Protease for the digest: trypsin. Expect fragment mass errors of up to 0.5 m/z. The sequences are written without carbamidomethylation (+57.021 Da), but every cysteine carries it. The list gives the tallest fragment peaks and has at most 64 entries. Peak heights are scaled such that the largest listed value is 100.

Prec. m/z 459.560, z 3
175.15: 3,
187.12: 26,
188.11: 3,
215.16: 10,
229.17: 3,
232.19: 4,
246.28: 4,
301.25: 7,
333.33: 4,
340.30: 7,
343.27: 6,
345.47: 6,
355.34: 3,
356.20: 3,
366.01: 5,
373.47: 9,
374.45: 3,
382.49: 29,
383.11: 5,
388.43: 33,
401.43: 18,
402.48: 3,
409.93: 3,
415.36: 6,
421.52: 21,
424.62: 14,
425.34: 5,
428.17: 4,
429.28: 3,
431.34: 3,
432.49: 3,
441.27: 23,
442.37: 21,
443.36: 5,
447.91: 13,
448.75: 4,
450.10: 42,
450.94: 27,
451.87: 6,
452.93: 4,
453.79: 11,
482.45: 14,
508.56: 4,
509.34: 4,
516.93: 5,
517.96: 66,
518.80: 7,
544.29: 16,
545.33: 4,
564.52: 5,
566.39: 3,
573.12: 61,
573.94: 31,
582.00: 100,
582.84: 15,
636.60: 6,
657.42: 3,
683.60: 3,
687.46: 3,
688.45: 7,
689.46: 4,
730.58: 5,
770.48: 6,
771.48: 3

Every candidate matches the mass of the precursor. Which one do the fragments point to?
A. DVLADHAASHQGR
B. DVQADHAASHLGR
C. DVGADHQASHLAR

DVQADHAASHLGR, candidate B. Matching b and y ions: 7 for A, 14 for B and 10 for C.

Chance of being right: 0.99
Ion assignments: y1 175.15, a2 187.12, b2 or y2-17 215.16, y2 232.19, b3 343.27, y7^2+ 356.20, y11^3+ 388.43, y12^3+ 421.52, y8^2+ 424.62, precursor-18^3+ 453.79, y9^2+ or y4 482.45, y10^2+ 517.96, y11^2+ 582.00